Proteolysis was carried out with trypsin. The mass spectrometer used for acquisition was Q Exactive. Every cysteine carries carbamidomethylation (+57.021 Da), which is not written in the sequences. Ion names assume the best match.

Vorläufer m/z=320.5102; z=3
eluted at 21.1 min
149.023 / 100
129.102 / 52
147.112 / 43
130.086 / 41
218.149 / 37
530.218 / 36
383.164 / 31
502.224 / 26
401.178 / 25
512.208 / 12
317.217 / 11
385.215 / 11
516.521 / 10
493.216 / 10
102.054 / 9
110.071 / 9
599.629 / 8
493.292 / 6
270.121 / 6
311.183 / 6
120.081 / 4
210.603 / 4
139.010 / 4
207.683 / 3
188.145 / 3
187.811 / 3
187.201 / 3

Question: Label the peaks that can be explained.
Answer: y(1) +K at 147.112, y(2) +A at 218.149, y(3) +V at 317.217, b(3) +ERD at 401.178, b(4) +E at 530.218, y(1)-H2O at 129.102, y(1)-NH3 at 130.086, b(3)-H2O at 383.164, b(4)-H2O at 512.208, a(1) at 102.054, a(4) at 502.224

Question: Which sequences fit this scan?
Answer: ERDELVAK 99%

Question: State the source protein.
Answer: Peptide deformylase (def, A0AA87NKQ4, Treponema medium), residues 147 to 154.

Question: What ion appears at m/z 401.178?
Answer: Assignment for m/z 401.178: b(3), i.e. the first 3 residues (ERD), charge 1+.